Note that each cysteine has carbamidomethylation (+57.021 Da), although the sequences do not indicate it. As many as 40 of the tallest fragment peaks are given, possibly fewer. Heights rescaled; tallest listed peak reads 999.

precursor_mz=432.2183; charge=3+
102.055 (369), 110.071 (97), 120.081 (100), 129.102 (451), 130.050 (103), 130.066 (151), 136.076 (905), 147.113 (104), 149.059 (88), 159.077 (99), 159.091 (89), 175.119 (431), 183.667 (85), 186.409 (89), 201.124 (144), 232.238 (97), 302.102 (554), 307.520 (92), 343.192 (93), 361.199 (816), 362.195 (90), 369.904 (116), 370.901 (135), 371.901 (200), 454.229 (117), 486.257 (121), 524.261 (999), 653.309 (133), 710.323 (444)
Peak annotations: 102.055 immonium E; 136.076 immonium Y; 159.091 immonium W; 175.119 y1; 343.192 b3; 361.199 y2; 486.257 int(KDLE); 524.261 y3; 653.309 y4; 710.323 y5
Interpretation: VKDLEGEYWR
Match probability: 98%
Precursor error: -1.8 ppm | Intensity explained: 60% | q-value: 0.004 | Order not shown by the fragments: V1-D3, L4-E5

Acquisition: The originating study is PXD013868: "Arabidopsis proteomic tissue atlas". Origin (species): Arabidopsis thaliana. Atlas of the proteome and phosphoproteome of 30 tissues of Arabidopsis thaliana Col-0, with protein complex profiling by size-exclusion chromatography in leaf, flower and root, and a seed protein chase experiment with cycloheximide or MG132 over 8 to 24 h. Each sample was deeply fractionated offline, so runs are fractions of samples. Sample conditions: strain: Columbia-0; genotype: wild type. Cleavage enzyme: trypsin. Tandem mass spectra were obtained on Q Exactive HF by means of HCD fragmentation.